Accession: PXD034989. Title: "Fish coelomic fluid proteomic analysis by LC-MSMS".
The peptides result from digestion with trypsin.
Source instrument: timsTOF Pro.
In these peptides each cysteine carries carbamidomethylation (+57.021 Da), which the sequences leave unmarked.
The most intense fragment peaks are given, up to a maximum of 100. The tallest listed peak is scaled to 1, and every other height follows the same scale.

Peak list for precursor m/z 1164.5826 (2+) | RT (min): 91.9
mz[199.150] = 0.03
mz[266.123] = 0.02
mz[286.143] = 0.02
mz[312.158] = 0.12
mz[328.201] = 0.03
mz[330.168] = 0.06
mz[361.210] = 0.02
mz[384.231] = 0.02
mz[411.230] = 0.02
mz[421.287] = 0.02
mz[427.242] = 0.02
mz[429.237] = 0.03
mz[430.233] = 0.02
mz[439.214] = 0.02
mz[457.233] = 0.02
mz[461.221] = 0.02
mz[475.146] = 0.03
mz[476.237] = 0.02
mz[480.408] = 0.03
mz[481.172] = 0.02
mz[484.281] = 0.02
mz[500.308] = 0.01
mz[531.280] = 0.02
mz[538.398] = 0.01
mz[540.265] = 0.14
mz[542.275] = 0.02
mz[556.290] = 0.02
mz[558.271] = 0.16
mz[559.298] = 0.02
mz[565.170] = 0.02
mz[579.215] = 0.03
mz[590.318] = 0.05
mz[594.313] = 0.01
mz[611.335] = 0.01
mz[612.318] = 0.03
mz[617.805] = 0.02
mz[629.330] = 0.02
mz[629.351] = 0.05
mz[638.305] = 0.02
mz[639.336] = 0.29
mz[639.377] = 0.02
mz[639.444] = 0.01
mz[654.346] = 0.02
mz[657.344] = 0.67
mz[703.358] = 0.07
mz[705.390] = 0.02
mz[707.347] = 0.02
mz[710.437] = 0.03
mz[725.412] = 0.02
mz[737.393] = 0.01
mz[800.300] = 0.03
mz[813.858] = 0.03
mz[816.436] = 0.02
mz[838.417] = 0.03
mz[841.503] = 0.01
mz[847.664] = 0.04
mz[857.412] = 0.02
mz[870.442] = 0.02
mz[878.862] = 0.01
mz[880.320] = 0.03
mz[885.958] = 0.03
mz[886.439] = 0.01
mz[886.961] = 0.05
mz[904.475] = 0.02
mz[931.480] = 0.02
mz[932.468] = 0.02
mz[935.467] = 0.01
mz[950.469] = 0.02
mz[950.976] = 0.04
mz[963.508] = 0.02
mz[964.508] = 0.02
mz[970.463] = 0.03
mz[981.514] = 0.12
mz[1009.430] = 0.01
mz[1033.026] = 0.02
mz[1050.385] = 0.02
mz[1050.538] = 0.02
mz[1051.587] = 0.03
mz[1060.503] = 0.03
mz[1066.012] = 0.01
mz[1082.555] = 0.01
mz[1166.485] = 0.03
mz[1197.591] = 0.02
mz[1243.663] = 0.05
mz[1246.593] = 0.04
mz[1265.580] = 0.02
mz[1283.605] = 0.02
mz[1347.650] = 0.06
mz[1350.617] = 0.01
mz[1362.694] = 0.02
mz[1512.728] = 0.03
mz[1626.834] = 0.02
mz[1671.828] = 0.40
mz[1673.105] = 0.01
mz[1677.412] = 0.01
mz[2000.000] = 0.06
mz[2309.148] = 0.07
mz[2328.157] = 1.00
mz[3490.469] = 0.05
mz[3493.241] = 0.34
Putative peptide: ETVVEVPNITWEDIGGLDDVK
Estimated probability: 99%
Molecular formula: C103H162N24O37; Calculated monoisotopic mass: 2327.1533 Da; Mass error: -1.1 ppm; Precursor neutral mass: 2327.151 Da
Ions assigned: y3 = 361.210, y4 = 476.237, y7 = 703.358, y8 = 816.436, y9 = 931.480, y10 = 1060.503, y11 = 1246.593, y12 = 1347.650, y15 = 1671.828, y16++ = 885.958, y17++ = 950.469, b3 = 330.168, b4 = 429.237, b5 = 558.271, b6 = 657.344, b9 = 981.514, b10 = 1082.555, b13 = 1512.728, b3-H2O = 312.158, b4-H2O = 411.230, b5-H2O = 540.265, b6-H2O = 639.336, b9-H2O = 963.508, b9-NH3 = 964.508, a6 = 629.351, precursor = 2328.157, internal PNITW = 612.318